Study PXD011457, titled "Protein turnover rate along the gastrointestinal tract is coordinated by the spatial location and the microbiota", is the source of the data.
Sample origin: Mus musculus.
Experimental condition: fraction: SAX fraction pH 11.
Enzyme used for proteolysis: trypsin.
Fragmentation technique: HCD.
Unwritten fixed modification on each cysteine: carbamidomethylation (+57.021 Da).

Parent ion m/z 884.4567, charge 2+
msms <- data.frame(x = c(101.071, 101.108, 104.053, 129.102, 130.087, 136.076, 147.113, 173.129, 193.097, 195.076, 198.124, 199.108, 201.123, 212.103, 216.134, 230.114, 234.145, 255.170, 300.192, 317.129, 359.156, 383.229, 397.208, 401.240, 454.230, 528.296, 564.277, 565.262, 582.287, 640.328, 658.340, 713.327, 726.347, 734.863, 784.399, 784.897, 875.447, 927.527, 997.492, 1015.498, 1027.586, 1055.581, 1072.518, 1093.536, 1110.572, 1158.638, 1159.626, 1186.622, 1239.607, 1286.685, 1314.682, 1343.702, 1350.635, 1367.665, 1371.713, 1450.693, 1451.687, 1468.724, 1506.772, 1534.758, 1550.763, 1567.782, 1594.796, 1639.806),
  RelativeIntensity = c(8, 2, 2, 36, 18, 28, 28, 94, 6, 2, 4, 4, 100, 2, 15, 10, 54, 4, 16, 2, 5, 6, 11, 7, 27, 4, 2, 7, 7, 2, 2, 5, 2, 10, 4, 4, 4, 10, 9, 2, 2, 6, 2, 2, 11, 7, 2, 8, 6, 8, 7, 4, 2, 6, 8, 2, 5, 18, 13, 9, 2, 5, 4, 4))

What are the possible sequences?
SLVTQELRQMQGYSK, near certain

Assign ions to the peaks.
147.113: y1, 234.145: y2, 397.208: y3, 454.230: y4, 582.287: y5, 713.327: y6, 997.492: y8, 1110.572: y9, 1239.607: y10, 1367.665: y11, 1468.724: y12, 734.863: y12 2+, 1567.782: y13, 784.399: y13 2+, 201.123: b2, 300.192: b3, 401.240: b4, 658.340: b6, 927.527: b8, 1055.581: b9, 528.296: b9 2+, 1186.622: b10, 1314.682: b11, 1371.713: b12, 1534.758: b13, 129.102: y1-H2O, 130.087: y1-NH3, 216.134: y2-H2O, 564.277: y5-H2O, 565.262: y5-NH3, 1093.536: y9-NH3, 1350.635: y11-NH3, 1451.687: y12-NH3, 726.347: y12-NH3 2+, 1550.763: y13-NH3, 383.229: b4-H2O, 640.328: b6-H2O, 173.129: a2, 1027.586: a9, 1286.685: a11, 1343.702: a12, 1506.772: a13, 875.447: precursor-H2O 2+, 212.103: TQ-H2O internal, 230.114: TQ internal, 317.129: MQG internal, 359.156: TQE internal, 101.071: immonium Q, 101.108: immonium K, 104.053: immonium M, 136.076: immonium Y, 784.897: y13 2+ iso1